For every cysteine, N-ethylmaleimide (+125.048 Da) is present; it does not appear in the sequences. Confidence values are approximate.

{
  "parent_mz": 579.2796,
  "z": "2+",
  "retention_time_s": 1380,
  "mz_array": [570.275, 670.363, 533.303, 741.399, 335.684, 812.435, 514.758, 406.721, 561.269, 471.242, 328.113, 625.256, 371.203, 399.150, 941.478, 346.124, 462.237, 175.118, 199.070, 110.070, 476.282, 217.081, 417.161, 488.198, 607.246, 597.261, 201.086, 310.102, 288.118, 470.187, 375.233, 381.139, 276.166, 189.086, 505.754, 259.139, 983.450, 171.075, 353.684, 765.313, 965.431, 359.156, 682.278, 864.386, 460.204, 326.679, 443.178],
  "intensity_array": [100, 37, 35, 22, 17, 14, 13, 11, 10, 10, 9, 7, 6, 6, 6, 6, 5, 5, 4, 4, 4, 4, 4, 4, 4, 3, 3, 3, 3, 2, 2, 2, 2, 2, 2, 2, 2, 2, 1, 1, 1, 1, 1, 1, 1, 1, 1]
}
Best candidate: ESEAAHGTVTR
Conf.: 99%
Chemical formula: C46H76N16O19
Monoisotopic mass: 1156.5473 Da
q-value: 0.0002
Neutral mass: 1156.545 Da
Specificity: one end was not made by the enzyme
Residues the ladder does not order: none
Identified fragments:
  110.070 Imm-H
  175.118 y1+
  189.086 a2+
  199.070 b2-H2O+
  201.086 int(EA)
  217.081 b2+
  259.139 y2-NH3+
  276.166 y2+
  288.118 int(SEA)
  326.679 y6-H2O++
  328.113 b3-H2O+
  335.684 y6++
  346.124 b3+
  359.156 int(SEAA)
  371.203 y7++
  375.233 y3+
  399.150 b4-H2O+
  406.721 y8++
  417.161 b4+
  460.204 a5+
  462.237 y9-H2O++
  470.187 b5-H2O+
  471.242 y9++
  476.282 y4+
  488.198 b5+
  505.754 y10-H2O++
  514.758 y10++
  533.303 y5+
  570.275 parent-H2O++
  597.261 a6+
  607.246 b6-H2O+
  625.256 b6+
  670.363 y6+
  682.278 b7+
  741.399 y7+
  765.313 b8-H2O+
  812.435 y8+
  864.386 b9-H2O+
  941.478 y9+
  965.431 b10-H2O+

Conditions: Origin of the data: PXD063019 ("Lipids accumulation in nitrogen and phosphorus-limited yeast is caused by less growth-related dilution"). Species in the dataset: Yarrowia lipolytica and Rhodotorula toruloides. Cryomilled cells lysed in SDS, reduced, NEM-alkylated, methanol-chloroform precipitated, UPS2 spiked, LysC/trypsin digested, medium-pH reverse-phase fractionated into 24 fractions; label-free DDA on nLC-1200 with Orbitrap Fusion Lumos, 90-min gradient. Conditions of this sample: strain: IFO0880; material: cells; method: label-free data-dependent acquisition, Orbitrap Fusion Lumos. Digest: trypsin. The technique used to fragment the peptides was HCD.